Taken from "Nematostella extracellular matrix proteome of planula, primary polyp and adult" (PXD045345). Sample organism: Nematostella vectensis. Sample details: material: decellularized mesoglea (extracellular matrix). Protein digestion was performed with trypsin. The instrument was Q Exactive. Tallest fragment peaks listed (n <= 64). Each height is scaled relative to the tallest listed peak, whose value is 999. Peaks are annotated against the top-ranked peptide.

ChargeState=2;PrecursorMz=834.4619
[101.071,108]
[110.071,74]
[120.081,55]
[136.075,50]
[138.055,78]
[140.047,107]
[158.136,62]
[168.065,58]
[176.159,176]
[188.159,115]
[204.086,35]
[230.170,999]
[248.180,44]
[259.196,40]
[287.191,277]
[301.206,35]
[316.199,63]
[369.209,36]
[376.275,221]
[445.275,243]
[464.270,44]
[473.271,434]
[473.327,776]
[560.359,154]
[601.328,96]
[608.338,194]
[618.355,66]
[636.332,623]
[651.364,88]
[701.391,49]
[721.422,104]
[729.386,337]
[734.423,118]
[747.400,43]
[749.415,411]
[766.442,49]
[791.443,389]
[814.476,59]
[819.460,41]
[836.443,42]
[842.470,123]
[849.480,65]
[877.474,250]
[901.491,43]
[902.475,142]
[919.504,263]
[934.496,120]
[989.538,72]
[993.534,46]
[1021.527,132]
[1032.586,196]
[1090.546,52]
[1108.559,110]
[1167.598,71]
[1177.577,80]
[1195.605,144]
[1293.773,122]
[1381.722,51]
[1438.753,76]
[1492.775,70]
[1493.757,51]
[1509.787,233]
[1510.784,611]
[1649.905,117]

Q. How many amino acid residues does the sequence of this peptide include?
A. Number of residues: 11.

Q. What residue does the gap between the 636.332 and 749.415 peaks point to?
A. The gap amounts to 113.083; the matching residue is leucine or isoleucine (L/I) at residue mass 113.084.

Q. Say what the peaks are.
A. 101.071 (imm. Q); 136.075 (imm. Y); 230.170 (cleaved tag); 259.196 (a1+); 287.191 (b1+); 376.275 (y1+); 445.275 (a2+); 473.271 (b2+); 473.327 (y2+); 560.359 (y3+); 608.338 (a3+); 636.332 (b3+); 721.422 (a4+); 734.423 (y5+); 749.415 (b4+); 791.443 (y6+); 849.480 (a5+); 877.474 (b5+); 901.491 (y7-H2O+); 902.475 (y7-NH3+); 919.504 (y7+); 934.496 (b6+); 993.534 (a7+); 1021.527 (b7+); 1032.586 (y8+); 1090.546 (b8-H2O+); 1108.559 (b8+); 1177.577 (b9-H2O+); 1381.722 (y10+)

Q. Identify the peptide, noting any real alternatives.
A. (+229.16)-GWYIQGSSSPK(+229.16) (99%)

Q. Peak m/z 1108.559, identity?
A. The identity of the m/z 1108.559 peak is b8+: the first 8 residues (GWYIQGSS), charge 1+.

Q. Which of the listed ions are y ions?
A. y1, y2, y3, y5, y6, y7, y8 and y10.

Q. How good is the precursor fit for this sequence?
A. By calculation the m/z is 834.4615, which means an error of +0.5 ppm.

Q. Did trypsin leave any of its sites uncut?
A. Count: 0.